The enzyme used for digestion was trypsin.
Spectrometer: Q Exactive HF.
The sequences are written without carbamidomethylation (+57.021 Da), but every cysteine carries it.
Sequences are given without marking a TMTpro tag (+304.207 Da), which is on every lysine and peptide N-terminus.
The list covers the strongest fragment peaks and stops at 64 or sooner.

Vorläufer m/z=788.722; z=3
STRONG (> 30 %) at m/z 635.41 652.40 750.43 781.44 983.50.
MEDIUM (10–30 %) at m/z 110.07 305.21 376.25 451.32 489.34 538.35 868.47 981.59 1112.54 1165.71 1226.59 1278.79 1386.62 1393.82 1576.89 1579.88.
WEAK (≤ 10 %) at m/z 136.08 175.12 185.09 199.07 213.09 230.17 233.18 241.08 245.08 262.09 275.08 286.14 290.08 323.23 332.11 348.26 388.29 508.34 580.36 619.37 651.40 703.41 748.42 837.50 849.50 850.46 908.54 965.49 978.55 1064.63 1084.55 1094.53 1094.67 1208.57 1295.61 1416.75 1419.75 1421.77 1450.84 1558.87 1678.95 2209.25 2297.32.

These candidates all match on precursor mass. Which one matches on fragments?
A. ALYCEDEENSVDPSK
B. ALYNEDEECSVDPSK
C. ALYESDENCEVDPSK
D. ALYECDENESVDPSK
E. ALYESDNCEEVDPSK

The answer is C.

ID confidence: 99%
Interpreted peaks: 451.32: y1+, 538.35: y2+, 635.41: y3+, 750.43: y4+, 849.50: y5+, 978.55: y6+, 376.25: b1+, 489.34: b2+, 652.40: b3+, 781.44: b4+, 868.47: b5+, 983.50: b6+, 1112.54: b7+, 1226.59: b8+, 1386.62: b9+, 850.46: b5-H2O+, 965.49: b6-H2O+, 1094.53: b7-H2O+, 1208.57: b8-H2O+, 348.26: a1+, 1084.55: a7+, 185.09: int PS, 213.09: int DP, 245.08: int DE, 262.09: int CE-CO, 275.08: int NC, 290.08: int CE, 332.11: int ESD, 136.08: imm Y, 305.21: intact tag